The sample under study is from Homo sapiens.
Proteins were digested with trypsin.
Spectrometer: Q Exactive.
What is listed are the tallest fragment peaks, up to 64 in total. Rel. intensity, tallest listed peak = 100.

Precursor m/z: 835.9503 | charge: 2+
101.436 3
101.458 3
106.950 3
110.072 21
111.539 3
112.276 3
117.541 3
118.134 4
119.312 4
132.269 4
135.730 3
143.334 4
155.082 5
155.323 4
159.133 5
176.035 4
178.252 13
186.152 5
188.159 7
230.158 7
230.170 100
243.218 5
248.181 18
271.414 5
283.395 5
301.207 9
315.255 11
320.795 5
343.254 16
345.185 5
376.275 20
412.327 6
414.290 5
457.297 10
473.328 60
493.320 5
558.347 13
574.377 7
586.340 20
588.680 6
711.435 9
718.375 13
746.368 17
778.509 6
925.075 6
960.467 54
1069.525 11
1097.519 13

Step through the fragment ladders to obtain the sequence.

Precursor m/z = 835.9503, charge = 2+, neutral mass = 1669.886 Da.

From a start of water plus a proton (19.018), the y ions read from the C-terminal end:
y1 376.275: +357.257 = K(+229.16)
y2 473.328: +97.053 = P
y3 574.377: +101.049 = T
y4 711.435: +137.058 = H
Remaining mass between the last y ion and MH+: 959.46 = residues left unassigned

b-ion series, N-terminus onward, starting at 1.007 (a proton):
b1 343.254: +342.247 = L/I with the terminal +229.16
b2 457.297: +114.043 = N
b3 586.340: +129.043 = E
b4 746.368: +160.028 = C(+57.02)
b6 960.467: +214.099 = possibly D + V
b7 1097.519: +137.052 = H
What is left from the last b ion to MH+ less water: 555.36 = residues left unassigned

Partial sequence: [+229.1629]-LNEC[+57.0215][214.099]HTPK[+229.1629]. Read L as L or I.

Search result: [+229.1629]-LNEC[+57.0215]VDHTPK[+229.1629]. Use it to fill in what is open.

VD weighs 214.095, for the gap of 214.099.
Calculated mass 1669.886 Da; observed 1669.886 Da.

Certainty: firm
Peaks accounted for:
376.275	y1
473.328	y2
574.377	y3
711.435	y4
343.254	b1
457.297	b2
586.340	b3
746.368	b4
960.467	b6
1097.519	b7
558.347	a3
718.375	a4
1069.525	a7
110.072	immonium H
230.170	cleaved tag